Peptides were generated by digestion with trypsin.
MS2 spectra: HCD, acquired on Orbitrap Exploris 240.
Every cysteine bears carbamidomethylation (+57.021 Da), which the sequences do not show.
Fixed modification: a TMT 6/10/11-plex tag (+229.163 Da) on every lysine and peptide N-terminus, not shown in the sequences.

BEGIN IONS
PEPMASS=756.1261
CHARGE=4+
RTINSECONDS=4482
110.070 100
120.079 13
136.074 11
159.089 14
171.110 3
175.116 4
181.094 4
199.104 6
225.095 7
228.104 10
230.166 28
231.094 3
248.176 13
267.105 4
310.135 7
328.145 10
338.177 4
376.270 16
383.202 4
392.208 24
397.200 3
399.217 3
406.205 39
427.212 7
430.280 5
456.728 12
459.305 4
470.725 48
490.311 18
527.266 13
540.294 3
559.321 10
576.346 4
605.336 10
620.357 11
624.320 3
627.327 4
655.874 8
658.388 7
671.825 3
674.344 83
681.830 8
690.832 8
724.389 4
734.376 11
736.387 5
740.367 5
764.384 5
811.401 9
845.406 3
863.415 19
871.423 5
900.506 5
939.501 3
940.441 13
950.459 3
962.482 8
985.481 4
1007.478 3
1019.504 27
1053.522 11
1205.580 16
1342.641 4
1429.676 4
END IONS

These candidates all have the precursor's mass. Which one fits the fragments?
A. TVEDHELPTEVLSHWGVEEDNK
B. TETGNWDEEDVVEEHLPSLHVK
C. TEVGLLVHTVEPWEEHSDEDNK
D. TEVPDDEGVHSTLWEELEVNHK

Answer A: TVEDHELPTEVLSHWGVEEDNK.

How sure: very high, 99%
Fragment annotation:
  110.070 imm(H)
  674.344 b4
  470.725 b6^2
  406.205 b5^2
  230.166 cleaved tag
  1019.504 y7
  863.415 y5
  490.311 y2
  376.270 y1
  1205.580 y8
  159.089 imm(W)
  527.266 b7^2
  940.441 b6
  1053.522 b7
  734.376 y4
  559.321 b3
  328.145 internal-PTE
  605.336 y3
  811.401 b5
  962.482 y6
  690.832 b10^2
  681.830 b10-H2O^2
  427.212 internal-PTEV
  310.135 internal-PTE-H2O
  225.095 internal-SH
  199.104 internal-PT
  740.367 b11^2
  430.280 b2
  338.177 internal-LSH
  1429.676 y10
  1342.641 y9
  267.105 internal-HE
  181.094 internal-PT-H2O
  627.327 internal-PTEVLS
  671.825 y9^2
  540.294 internal-PTEVL
  171.110 internal-PT-CO
  845.406 y5-H2O
  397.200 b5-H2O^2
  231.094 internal-TE